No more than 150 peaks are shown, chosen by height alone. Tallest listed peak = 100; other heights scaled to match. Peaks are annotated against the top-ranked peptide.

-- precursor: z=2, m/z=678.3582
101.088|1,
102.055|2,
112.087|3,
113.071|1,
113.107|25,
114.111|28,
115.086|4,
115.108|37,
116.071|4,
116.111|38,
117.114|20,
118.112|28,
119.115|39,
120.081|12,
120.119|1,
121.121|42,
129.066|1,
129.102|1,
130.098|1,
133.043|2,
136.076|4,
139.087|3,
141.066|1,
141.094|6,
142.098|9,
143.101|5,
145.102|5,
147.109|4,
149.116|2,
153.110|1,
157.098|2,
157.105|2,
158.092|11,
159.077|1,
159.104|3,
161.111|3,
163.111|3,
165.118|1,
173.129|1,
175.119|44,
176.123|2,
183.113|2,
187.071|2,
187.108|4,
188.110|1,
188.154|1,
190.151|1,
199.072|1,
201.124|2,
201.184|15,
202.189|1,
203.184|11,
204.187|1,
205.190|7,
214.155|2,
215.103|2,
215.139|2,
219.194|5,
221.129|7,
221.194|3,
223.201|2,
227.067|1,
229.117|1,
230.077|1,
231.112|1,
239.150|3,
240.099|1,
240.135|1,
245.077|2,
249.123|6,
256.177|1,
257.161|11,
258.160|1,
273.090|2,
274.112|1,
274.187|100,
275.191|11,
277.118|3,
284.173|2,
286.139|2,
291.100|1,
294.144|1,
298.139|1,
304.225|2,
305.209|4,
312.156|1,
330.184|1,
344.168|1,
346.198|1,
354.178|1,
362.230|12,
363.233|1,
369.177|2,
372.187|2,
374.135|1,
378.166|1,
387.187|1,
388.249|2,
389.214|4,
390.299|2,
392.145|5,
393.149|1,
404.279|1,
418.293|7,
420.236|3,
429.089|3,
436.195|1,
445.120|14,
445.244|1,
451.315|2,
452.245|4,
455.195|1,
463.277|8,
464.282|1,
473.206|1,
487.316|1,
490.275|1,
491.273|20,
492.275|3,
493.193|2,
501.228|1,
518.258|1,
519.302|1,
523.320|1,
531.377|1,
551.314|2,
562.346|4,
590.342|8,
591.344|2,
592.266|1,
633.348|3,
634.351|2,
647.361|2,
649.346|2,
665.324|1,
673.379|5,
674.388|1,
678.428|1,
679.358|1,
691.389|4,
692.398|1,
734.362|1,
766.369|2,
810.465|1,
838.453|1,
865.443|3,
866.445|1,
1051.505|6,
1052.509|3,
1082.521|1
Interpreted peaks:
175.12: y1 +R
274.19: y2 +V
389.21: y3 +D
518.26: y4 +E
665.32: y5 +F
766.37: y6 +T
865.44: y7 +V
362.23: b1 +(+304.21)-G
491.27: b2 +E
590.34: b3 +V
691.39: b4 +T
838.45: b5 +F
1082.52: b7 +ED
157.11: y1-18
158.09: y1-17
256.18: y2-18
257.16: y2-17
372.19: y3-17
501.23: y4-17
673.38: b4-18
463.28: a2
562.35: a3
810.47: a5
173.13: internal VT-28
183.11: internal VT-18
187.11: internal DV-28
201.12: internal VT
215.10: internal DV
221.13: internal TF-28
227.07: internal ED-18
229.12: internal EV
231.11: internal TF-18
245.08: internal ED
249.12: internal TF
277.12: internal FE
374.14: internal FED-18
378.17: internal TFE
392.15: internal FED
493.19: internal TFED
102.06: E immonium
112.09: R-17 immonium
305.21: tag ion
113.11: reporter
114.11: reporter
115.11: reporter
116.11: reporter
117.11: reporter
118.11: reporter
119.12: reporter
120.12: reporter
121.12: reporter
176.12: y1 M+1
188.11: internal DV-28 M+1
258.16: y2-17 M+1
275.19: y2 M+1
363.23: b1 M+1
393.15: internal FED M+1
464.28: a2 M+1
492.28: b2 M+1
591.34: b3 M+1
674.39: b4-18 M+1
692.40: b4 M+1
866.45: y7 M+1
Possible sequences:
1. (+304.21)-GEVTFEDVR (99%)
Modified residues: an iTRAQ 8-plex tag on the N-terminus
Elemental formula: C52[13C]7H94N15[15N]O20
Calculated mass: 1354.7035 Da
Observed mass: 1354.702 Da
Stretches of unproven order: none

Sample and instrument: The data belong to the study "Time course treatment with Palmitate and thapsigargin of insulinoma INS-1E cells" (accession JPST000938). Sampled organism(s): Rattus rattus. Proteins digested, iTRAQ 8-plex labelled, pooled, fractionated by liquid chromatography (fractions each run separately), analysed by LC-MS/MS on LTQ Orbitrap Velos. The sample: material: INS-1E insulinoma cells; strain: INS-1E. Proteins were proteolysed with trypsin. Fragmentation by HCD; spectra measured on LTQ Orbitrap Velos.